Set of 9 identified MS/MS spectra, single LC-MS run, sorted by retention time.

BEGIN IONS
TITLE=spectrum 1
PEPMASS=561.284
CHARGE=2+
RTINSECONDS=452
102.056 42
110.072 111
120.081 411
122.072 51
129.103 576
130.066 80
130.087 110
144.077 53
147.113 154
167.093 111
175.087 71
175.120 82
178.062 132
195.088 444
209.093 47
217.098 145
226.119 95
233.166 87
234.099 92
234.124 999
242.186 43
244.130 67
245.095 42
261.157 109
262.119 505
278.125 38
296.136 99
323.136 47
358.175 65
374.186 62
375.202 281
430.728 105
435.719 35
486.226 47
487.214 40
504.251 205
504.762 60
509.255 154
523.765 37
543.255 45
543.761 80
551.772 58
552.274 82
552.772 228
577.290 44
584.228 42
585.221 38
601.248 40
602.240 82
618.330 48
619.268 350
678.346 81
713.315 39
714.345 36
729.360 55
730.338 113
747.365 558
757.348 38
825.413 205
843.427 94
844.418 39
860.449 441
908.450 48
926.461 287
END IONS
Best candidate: NFIKDENNK [99%]
Theoretical neutral mass: 1120.5513 Da; Backbone bonds with an ion: 7 of 8
Annotation: 234.124 = a2 | 129.103 = y1-H2O | 747.365 = b6 | 262.119 = b2 | 860.449 = y7 | 120.081 = Imm-F | 619.268 = y5 | 375.202 = b3 | 552.772 = parent-NH3²⁺ | 504.251 = y4 | 147.113 = y1 | 730.338 = b6-NH3 | 130.087 = y1-NH3 | 261.157 = y2 | 430.728 = y7²⁺ | 843.427 = y7-NH3 | 552.274 = parent-H2O²⁺ | 602.240 = y5-NH3 | 244.130 = y2-NH3 | 358.175 = b3-NH3 | 374.186 = b6²⁺ | 729.360 = b6-H2O | 618.330 = b5 | 486.226 = y4-H2O | 242.186 = internal-IK | 245.095 = b2-NH3 | 102.056 = Imm-E | 601.248 = y5-H2O | 487.214 = y4-NH3

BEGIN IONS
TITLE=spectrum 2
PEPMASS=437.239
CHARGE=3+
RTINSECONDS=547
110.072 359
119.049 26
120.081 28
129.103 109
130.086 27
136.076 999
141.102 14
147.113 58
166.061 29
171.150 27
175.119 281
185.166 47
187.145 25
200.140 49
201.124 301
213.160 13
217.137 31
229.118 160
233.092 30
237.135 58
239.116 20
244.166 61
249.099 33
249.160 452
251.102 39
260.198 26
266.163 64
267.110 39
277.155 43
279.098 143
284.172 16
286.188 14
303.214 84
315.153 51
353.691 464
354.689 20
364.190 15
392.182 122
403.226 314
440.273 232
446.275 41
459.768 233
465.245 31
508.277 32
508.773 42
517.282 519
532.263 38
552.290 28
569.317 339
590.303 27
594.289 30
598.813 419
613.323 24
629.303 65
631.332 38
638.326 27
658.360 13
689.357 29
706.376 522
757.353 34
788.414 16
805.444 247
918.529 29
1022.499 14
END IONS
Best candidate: LYDIVHEHKR [99%]
Theoretical neutral mass: 1308.6939 Da; Backbone bonds with an ion: 9 of 9
Annotation: 136.076 = Imm-Y | 706.376 = y5 | 517.282 = y8²⁺ | 353.691 = y5²⁺ | 249.160 = a2 | 598.813 = y9²⁺ | 110.072 = Imm-H | 569.317 = y4 | 403.226 = y6²⁺ | 201.124 = internal-DI-CO | 175.119 = y1 | 805.444 = y6 | 459.768 = y7²⁺ | 440.273 = y3 | 229.118 = internal-DI | 279.098 = internal-YD | 392.182 = b3 | 303.214 = y2 | 266.163 = internal-HK | 237.135 = internal-VH | 185.166 = internal-IV-CO | 277.155 = b2 | 508.773 = y8-NH3²⁺ | 267.110 = internal-HE | 251.102 = internal-YD-CO | 532.263 = internal-HEHK | 249.099 = internal-HE-H2O | 508.277 = y8-H2O²⁺ | 465.245 = internal-DIVH | 918.529 = y7 | 552.290 = y4-NH3 | 590.303 = y9-NH3²⁺ | 239.116 = internal-HE-CO | 788.414 = y6-NH3 | 364.190 = a3 | 286.188 = y2-NH3 | 213.160 = internal-IV

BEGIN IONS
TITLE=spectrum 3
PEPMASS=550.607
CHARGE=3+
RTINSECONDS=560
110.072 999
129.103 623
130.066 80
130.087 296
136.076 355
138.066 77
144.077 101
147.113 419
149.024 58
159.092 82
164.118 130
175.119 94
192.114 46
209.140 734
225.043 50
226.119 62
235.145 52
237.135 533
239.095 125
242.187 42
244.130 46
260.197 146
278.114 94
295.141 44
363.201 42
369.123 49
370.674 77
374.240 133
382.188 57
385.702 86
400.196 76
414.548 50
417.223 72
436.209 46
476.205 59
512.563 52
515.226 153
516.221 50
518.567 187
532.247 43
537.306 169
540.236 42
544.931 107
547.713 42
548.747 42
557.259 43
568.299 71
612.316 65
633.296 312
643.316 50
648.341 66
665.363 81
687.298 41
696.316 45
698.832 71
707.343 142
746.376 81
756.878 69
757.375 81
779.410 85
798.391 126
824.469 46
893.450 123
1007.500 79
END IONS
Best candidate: HVYDKNNNQYNLK [99%]
Theoretical neutral mass: 1648.7958 Da; Backbone bonds with an ion: 12 of 12
Annotation: 110.072 = Imm-H | 209.140 = a2 | 129.103 = y1-H2O | 237.135 = b2 | 147.113 = y1 | 136.076 = Imm-Y | 130.087 = y1-NH3 | 537.306 = y4 | 515.226 = b4 | 260.197 = y2 | 707.343 = y11²⁺ | 374.240 = y3 | 893.450 = y7 | 544.931 = parent-NH3³⁺ | 278.114 = internal-YN | 779.410 = y6 | 757.375 = y12²⁺ iso1 | 665.363 = y5 | 1007.500 = y8 | 370.674 = b6-NH3²⁺ | 400.196 = b3 | 698.832 = y11-NH3²⁺ | 568.299 = y9²⁺ | 756.878 = y12²⁺ | 648.341 = y5-NH3 | 382.188 = b3-H2O | 643.316 = b5 | 436.209 = b7²⁺ | 244.130 = internal-DK | 557.259 = b9²⁺ | 242.187 = y2-H2O | 548.747 = b9-NH3²⁺ | 687.298 = b11-NH3²⁺

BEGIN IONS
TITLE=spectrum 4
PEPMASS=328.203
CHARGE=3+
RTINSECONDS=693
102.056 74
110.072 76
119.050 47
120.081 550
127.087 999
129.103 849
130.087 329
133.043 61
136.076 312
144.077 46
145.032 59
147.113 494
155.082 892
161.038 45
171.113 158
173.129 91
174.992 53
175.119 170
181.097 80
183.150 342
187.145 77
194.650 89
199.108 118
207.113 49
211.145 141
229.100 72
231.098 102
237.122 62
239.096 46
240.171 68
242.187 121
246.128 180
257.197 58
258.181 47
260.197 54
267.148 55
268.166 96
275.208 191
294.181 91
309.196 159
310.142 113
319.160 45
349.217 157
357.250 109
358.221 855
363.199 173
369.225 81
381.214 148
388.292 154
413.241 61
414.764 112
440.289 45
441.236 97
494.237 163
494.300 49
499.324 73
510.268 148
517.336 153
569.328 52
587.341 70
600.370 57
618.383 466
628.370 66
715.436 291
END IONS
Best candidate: GPLPTEIKK [99%]
Theoretical neutral mass: 981.5859 Da; Backbone bonds with an ion: 8 of 8
Annotation: 127.087 = a2 | 155.082 = b2 | 358.221 = y6²⁺ | 129.103 = y1-H2O | 147.113 = y1 | 618.383 = y5 | 183.150 = internal-PL-CO | 130.087 = y1-NH3 | 715.436 = y6 | 275.208 = y2 | 309.196 = y8³⁺ | 171.113 = internal-PT-CO | 349.217 = y6-H2O²⁺ | 388.292 = y3 | 517.336 = y4 | 211.145 = internal-PL | 242.187 = internal-IK | 199.108 = internal-PT | 414.764 = y7²⁺ | 231.098 = internal-TE | 441.236 = internal-LPTE | 268.166 = b3 | 194.650 = y3²⁺ | 181.097 = internal-PT-H2O | 102.056 = Imm-E | 499.324 = y4-H2O | 240.171 = a3 | 257.197 = y2-H2O | 600.370 = y5-H2O | 569.328 = internal-PTEIK | 258.181 = y2-NH3

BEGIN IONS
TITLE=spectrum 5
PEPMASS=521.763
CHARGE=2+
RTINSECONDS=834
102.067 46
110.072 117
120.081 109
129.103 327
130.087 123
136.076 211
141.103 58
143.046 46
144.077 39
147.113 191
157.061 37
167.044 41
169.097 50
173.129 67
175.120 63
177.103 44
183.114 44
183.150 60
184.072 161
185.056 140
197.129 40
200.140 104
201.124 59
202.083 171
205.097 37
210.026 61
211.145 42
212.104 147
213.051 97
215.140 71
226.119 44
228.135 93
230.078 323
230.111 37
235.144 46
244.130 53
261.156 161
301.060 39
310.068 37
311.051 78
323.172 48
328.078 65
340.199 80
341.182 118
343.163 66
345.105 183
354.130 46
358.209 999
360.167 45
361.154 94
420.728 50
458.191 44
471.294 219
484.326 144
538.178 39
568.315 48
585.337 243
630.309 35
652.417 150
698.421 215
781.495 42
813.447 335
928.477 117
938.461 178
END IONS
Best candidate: NDDLNLPNK [99%]
Theoretical neutral mass: 1041.5091 Da; Backbone bonds with an ion: 8 of 8
Annotation: 358.209 = y3 | 813.447 = y7 | 129.103 = y1-H2O | 230.078 = b2 | 585.337 = y5 | 471.294 = y4 | 698.421 = y6 | 147.113 = y1 | 345.105 = b3 | 202.083 = a2 | 261.156 = y2 | 212.104 = internal-PN | 130.087 = y1-NH3 | 341.182 = y3-NH3 | 928.477 = y8 | 200.140 = internal-LN-CO | 213.051 = b2-NH3 | 228.135 = internal-LN | 340.199 = y3-H2O | 343.163 = internal-DLN | 328.078 = b3-NH3 | 183.150 = internal-LP-CO | 244.130 = y2-NH3 | 568.315 = y5-NH3 | 458.191 = b4 | 211.145 = internal-LP

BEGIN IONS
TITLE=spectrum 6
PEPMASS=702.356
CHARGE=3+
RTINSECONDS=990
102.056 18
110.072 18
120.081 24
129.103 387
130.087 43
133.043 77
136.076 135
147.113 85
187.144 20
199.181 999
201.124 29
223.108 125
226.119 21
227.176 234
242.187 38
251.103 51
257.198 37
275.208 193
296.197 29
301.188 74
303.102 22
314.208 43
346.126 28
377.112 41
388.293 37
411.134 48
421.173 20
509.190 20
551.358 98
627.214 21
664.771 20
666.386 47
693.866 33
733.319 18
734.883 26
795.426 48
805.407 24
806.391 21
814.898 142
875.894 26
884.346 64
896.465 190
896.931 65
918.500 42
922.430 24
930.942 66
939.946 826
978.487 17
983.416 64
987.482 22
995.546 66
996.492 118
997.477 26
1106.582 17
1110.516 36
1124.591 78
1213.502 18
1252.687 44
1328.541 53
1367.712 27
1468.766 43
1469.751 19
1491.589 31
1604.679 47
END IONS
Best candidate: LISYC[+57.0215]TDKEVTEDYIKK [99%]
Theoretical neutral mass: 2104.0398 Da; Backbone bonds with an ion: 16 of 16
Annotation: 199.181 = a2 | 939.946 = y15²⁺ | 129.103 = y1-H2O | 227.176 = b2 | 275.208 = y2 | 896.465 = y7 | 814.898 = y13²⁺ | 136.076 = Imm-Y | 223.108 = internal-SY-CO | 996.492 = y16²⁺ | 551.358 = y4 | 147.113 = y1 | 1124.591 = y9 | 133.043 = Imm-C(cam) | 930.942 = y15-H2O²⁺ | 995.546 = y8 | 251.103 = internal-SY | 795.426 = y6 | 411.134 = internal-SYC[+57.0215] | 666.386 = y5 | 1252.687 = y10 | 314.208 = b3 | 130.087 = y1-NH3 | 1468.766 = y12 | 377.112 = internal-C[+57.0215]TD | 242.187 = internal-IK | 388.293 = y3 | 257.198 = y2-H2O | 1110.516 = b9 | 201.124 = internal-IS | 296.197 = b3-H2O | 346.126 = internal-TED | 1367.712 = y11 | 734.883 = y12²⁺ | 987.482 = y16-H2O²⁺ | 806.391 = y13-NH3²⁺ | 509.190 = internal-TEDY | 102.056 = Imm-E | 1106.582 = y9-H2O

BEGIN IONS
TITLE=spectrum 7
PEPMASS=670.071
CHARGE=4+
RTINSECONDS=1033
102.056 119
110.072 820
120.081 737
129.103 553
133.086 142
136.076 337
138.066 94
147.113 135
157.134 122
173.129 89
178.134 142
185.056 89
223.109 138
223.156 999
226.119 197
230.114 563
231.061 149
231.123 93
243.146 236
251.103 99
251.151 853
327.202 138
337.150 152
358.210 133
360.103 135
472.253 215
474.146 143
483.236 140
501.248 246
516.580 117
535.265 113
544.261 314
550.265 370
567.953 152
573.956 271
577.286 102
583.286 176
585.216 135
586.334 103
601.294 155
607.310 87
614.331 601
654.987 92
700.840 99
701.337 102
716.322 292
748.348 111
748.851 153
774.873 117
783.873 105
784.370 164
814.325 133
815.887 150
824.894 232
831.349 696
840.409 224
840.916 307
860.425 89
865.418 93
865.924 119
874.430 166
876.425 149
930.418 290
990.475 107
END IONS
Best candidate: HISYLFDNYKHETVVDDENKPN [99%]
Theoretical neutral mass: 2676.2456 Da; Backbone bonds with an ion: 14 of 21
Annotation: 223.156 = a2 | 251.151 = b2 | 110.072 = Imm-H | 120.081 = Imm-F | 831.349 = y7 | 614.331 = b5 | 230.114 = y2 | 550.265 = b13³⁺ | 136.076 = Imm-Y | 716.322 = y6 | 930.418 = y8 | 501.248 = b4 | 243.146 = internal-NK | 824.894 = b13²⁺ | 472.253 = y4 | 583.286 = b14³⁺ | 874.430 = b14²⁺ | 601.294 = y5 | 815.887 = b13-H2O²⁺ | 231.061 = internal-DD | 876.425 = b7 | 474.146 = internal-DDEN | 483.236 = b4-H2O | 223.109 = internal-SY-CO | 360.103 = internal-DDE | 814.325 = y7-NH3 | 358.210 = y3 | 102.056 = Imm-E | 865.924 = b14-H2O²⁺ iso1 | 516.580 = b12³⁺ | 990.475 = b8 | 586.334 = a5 | 701.337 = b11-NH3²⁺ | 700.840 = b11-H2O²⁺ | 251.103 = internal-SY | 865.418 = b14-H2O²⁺

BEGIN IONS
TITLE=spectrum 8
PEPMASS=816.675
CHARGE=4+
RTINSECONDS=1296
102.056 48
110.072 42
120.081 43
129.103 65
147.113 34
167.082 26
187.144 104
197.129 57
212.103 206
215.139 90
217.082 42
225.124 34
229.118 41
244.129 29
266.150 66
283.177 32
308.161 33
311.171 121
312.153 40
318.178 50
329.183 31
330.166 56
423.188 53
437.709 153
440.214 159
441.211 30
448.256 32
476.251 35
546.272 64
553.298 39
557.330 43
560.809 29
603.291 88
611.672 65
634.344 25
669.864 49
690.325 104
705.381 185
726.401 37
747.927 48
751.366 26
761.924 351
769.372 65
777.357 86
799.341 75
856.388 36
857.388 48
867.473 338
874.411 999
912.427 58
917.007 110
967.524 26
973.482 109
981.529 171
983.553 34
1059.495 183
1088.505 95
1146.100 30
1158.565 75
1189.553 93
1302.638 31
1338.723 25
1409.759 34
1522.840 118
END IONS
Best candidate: TLDKVNALQHFAALPNVELTDVPSSGPMGNK [99%]
Theoretical neutral mass: 3262.6656 Da; Backbone bonds with an ion: 22 of 30
Annotation: 874.411 = y9 | 761.924 = b14²⁺ | 867.473 = b16²⁺ | 212.103 = internal-PN | 705.381 = b13²⁺ | 981.529 = b18²⁺ | 440.214 = internal-PNVE | 437.709 = y9²⁺ | 311.171 = internal-PNV | 1522.840 = b14 | 917.007 = b17²⁺ | 973.482 = y10 | 187.144 = a2 | 690.325 = y7 | 1088.505 = y11 | 1189.553 = y12 | 215.139 = b2 | 603.291 = y6 | 777.357 = y8 | 129.103 = y1-H2O | 611.672 = b17³⁺ | 546.272 = y5 | 197.129 = b2-H2O | 330.166 = b3 | 318.178 = y3 | 669.864 = b12²⁺ | 857.388 = y9-NH3 | 102.056 = Imm-E | 557.330 = b5 | 120.081 = Imm-F | 110.072 = Imm-H | 217.082 = internal-TD | 229.118 = internal-LD | 312.153 = b3-H2O | 553.298 = internal-PNVEL | 147.113 = y1 | 983.553 = b9 | 1409.759 = b13 | 1302.638 = y13 | 1146.100 = b21²⁺ | 244.129 = y2-NH3 | 560.809 = b10²⁺ | 1338.723 = b12 | 634.344 = b11²⁺
Probable co-eluting peptide: LTNFVFLSC[+57.0215]NYQK (2+), giving 329.183 = b3 | 476.251 = b4 | 799.341 = y6 | 912.427 = y7 | 1059.495 = y8 | 1158.565 = y9

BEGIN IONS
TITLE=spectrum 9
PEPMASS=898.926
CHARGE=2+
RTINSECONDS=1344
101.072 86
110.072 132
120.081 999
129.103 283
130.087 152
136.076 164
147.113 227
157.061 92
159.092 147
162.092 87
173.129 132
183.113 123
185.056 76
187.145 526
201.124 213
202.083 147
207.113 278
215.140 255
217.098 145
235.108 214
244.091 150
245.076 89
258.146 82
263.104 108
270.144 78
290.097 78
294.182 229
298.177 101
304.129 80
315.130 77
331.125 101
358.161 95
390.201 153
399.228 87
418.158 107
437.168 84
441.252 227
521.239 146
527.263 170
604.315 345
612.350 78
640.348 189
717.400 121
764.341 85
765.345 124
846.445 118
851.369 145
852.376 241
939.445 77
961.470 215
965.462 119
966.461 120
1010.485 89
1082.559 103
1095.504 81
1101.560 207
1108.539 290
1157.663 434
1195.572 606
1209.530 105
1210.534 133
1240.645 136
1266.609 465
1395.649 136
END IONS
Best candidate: ISSNEASFDEIYFFK [99%]
Theoretical neutral mass: 1795.8305 Da; Backbone bonds with an ion: 12 of 14
Annotation: 120.081 = Imm-F | 1195.572 = y9 | 1266.609 = y10 | 604.315 = y4 | 1108.539 = y8 | 129.103 = y1-H2O | 207.113 = internal-SF-CO | 294.182 = y2 | 147.113 = y1 | 441.252 = y3 | 961.470 = y7 | 235.108 = internal-SF | 201.124 = b2 | 136.076 = Imm-Y | 130.087 = y1-NH3 | 202.083 = internal-SN | 217.098 = internal-SF-H2O | 1395.649 = y11 | 173.129 = a2 | 183.113 = b2-H2O | 717.400 = y5 | 846.445 = y6 | 263.104 = internal-FD | 418.158 = internal-SSNE | 331.125 = internal-SNE | 358.161 = internal-DEI | 245.076 = internal-DE | 270.144 = b3-H2O | 315.130 = internal-NEA

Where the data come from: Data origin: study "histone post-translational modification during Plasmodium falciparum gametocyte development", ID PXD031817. Sample species: Plasmodium falciparum 3D7. Recorded for this sample: strain: 3D7; material: gametocytes; extract: acid-extracted histones, in-gel digest. The digesting enzyme was trypsin. Note that the instrument was Q Exactive Plus.